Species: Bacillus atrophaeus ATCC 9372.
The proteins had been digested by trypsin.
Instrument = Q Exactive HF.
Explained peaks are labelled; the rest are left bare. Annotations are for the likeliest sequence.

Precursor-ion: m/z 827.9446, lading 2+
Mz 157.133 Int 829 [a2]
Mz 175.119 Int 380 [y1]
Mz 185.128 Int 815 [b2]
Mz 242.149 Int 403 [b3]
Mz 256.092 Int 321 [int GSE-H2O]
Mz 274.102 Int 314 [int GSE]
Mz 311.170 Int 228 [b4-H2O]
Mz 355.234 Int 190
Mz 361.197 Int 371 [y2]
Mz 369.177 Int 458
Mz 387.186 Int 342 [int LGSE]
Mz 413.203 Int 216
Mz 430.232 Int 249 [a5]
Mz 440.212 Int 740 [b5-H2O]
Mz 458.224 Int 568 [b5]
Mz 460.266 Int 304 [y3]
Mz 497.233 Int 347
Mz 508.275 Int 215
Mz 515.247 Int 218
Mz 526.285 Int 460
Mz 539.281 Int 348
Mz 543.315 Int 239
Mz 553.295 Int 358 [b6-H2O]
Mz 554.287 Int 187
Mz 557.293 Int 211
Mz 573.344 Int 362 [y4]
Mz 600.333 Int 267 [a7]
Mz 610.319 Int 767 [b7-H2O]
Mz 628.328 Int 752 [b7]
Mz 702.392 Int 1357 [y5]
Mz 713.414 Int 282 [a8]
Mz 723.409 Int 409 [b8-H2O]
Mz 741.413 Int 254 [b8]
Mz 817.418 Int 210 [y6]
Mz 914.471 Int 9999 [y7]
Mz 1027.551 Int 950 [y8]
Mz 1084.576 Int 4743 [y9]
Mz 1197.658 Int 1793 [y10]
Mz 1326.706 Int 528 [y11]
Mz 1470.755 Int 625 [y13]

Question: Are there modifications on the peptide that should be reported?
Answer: No.

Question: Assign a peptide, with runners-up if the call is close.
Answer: ALGSELGIPDEIVWR (0.99)

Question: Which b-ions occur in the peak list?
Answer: b2, b3, b5, b7 and b8.